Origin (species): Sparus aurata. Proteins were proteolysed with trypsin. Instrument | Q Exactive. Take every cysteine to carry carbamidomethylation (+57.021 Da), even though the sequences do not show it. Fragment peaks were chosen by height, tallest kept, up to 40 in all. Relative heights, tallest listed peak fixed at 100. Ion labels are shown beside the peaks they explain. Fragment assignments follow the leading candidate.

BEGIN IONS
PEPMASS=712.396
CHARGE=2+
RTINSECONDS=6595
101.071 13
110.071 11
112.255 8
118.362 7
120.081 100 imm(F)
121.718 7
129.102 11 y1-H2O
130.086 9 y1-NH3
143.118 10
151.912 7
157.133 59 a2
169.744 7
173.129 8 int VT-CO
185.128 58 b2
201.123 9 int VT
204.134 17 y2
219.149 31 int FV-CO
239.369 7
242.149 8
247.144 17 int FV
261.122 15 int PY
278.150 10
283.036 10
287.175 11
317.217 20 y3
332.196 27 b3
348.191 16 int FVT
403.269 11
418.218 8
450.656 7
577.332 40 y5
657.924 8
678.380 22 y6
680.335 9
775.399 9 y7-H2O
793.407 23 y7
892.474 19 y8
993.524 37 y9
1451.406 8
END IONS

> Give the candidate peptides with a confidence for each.
AIFVTVDTPYLGK (0.99)

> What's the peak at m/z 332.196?
m/z 332.196 is due to b3, that is, the first 3 residues (AIF), charge 1+.

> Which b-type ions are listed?
b2 and b3.